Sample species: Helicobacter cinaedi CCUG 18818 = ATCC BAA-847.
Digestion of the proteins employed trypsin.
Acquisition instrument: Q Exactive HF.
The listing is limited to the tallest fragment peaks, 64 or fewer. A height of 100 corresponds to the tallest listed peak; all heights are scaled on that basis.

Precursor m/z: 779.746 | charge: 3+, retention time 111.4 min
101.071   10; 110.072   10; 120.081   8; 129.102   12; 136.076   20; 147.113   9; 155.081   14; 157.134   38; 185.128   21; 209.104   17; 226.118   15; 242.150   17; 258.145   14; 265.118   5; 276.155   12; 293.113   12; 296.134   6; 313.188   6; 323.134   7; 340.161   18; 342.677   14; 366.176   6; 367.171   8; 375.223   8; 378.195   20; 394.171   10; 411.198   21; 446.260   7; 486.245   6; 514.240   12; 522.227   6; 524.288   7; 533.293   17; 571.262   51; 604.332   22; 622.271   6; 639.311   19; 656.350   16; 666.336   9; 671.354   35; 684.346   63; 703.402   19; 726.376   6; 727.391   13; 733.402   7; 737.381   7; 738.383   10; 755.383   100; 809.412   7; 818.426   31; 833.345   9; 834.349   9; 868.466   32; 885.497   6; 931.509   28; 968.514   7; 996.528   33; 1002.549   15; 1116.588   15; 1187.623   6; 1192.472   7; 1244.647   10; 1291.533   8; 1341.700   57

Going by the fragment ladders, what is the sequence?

Precursor (3+) at m/z 779.746: neutral mass 2336.216 Da.

y-ion ladder, read starting at the C-terminus, from H2O plus a proton (19.018):
y1 147.113: +128.095 = K
y2 276.155: +129.042 = E
y3 375.223: +99.068 = V
y4 446.260: +71.037 = A
y5 533.293: +87.033 = S
y6 604.332: +71.039 = A
y7 703.402: +99.070 = V
y8 818.426: +115.024 = D
y9 931.509: +113.083 = L/I
y10 1002.549: +71.040 = A
y11 1116.588: +114.039 = N
y12 1187.623: +71.035 = A
y13 1244.647: +57.024 = G
y14 1341.700: +97.053 = P
MH+ minus the last y ion: 995.52 = a gap (residues unknown)

b ladder (N-terminus first), start = proton (1.007):
b2 209.104: +208.097 = a gap that may be A + H (this step gives no order)
b3 296.134: +87.030 = S
b4 367.171: +71.037 = A
b5 514.240: +147.069 = F
b6 571.262: +57.022 = G
b7 684.346: +113.084 = L/I
b8 755.383: +71.037 = A
b9 868.466: +113.083 = L/I
b10 996.528: +128.062 = Q

Together the steps give [gap 208.097]SAFGLALQPGANALDVASAVEK, with each open stretch written as its mass. Read L as L or I.

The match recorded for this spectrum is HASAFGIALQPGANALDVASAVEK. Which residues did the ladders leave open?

- HA: calculated 208.096, observed 208.097
Calculated mass 2336.212 Da; observed 2336.216 Da.

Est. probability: 99%
Fragment ions:
755.383: b8+
684.346: b7+
1341.700: y14+
571.262: b6+
157.134: internal IA-CO
671.354: y14++
996.528: b10+
868.466: b9+
818.426: y8+
931.509: y9+
604.332: y6+
411.198: internal PGANA
185.128: internal IA
378.195: b8++
703.402: y7+
340.161: internal PGAN
533.293: y5+
242.150: internal LQ
209.104: b2+
656.350: a7+
226.118: internal QP
1116.588: y11+
1002.549: y10+
342.677: b7++
155.081: internal PG
258.145: y2-H2O+
727.391: a8+
514.240: b5+
276.155: y2+
129.102: y1-H2O+
110.072: imm. H
1244.647: y13+
101.071: imm. Q
147.113: y1+
666.336: b7-H2O+
375.223: y3+
120.081: imm. F
367.171: b4+
446.260: y4+
809.412: b17-NH3++
726.376: y15-H2O++
296.134: b3+
486.245: a5+
1187.623: y12+
313.188: internal ALQ